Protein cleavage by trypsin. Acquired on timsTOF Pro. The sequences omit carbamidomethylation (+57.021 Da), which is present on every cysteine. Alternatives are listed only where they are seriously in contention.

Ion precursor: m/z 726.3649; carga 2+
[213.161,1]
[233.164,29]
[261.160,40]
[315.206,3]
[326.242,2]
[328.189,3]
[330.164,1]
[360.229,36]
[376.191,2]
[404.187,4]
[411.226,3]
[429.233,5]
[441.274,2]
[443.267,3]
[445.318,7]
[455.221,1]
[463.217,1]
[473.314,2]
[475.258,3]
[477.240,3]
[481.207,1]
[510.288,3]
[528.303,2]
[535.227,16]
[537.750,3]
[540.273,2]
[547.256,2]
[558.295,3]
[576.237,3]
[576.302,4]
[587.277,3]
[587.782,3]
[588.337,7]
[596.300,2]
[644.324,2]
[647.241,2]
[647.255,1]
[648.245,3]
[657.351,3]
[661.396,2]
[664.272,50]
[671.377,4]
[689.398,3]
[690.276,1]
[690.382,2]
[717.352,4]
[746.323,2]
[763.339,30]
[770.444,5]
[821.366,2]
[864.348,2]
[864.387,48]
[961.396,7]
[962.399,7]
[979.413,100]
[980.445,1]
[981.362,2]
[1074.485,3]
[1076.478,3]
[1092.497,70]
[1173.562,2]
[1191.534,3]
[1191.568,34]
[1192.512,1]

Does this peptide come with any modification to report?
The answer is no.

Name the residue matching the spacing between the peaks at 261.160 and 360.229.
The step is 99.069; valine (V) has residue mass 99.068 and matches it.

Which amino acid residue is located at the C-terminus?
That is arginine (R).

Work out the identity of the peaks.
| m/z | ion |
|---|---|
| 404.187 | y3 +NDR |
| 535.227 | y4 +M |
| 664.272 | y5 +E |
| 763.339 | y6 +V |
| 864.387 | y7 +T |
| 979.413 | y8 +D |
| 1092.497 | y9 +I |
| 1191.568 | y10 +V |
| 261.160 | b2 +FL |
| 360.229 | b3 +V |
| 473.314 | b4 +I |
| 588.337 | b5 +D |
| 647.241 | y5-NH3 |
| 746.323 | y6-NH3 |
| 961.396 | y8-H2O |
| 962.399 | y8-NH3 |
| 481.207 | y8-H2O^2+ |
| 1074.485 | y9-H2O |
| 537.750 | y9-H2O^2+ |
| 1173.562 | y10-H2O |
| 587.277 | y10-H2O^2+ |
| 644.324 | y11-NH3^2+ |
| 671.377 | b6-H2O |
| 770.444 | b7-H2O |
| 233.164 | a2 |
| 445.318 | a4 |
| 717.352 | p-H2O^2+ |
| 213.161 | internal LV |
| 326.242 | internal LVI |
| 328.189 | internal VID |
| 330.164 | internal IDT |
| 429.233 | internal VIDT |
| 441.274 | internal LVID |
| 587.782 | y10-H2O^2+ M+1 |

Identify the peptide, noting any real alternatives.
FLVIDTVEMNDR (confident)

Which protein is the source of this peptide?
Metallo-beta-lactamase domain-containing protein (BJG266_LOCUS22461, A0A815Q5Z1, Adineta steineri), residues 76 to 87; it is shared, with other genes numbering 7.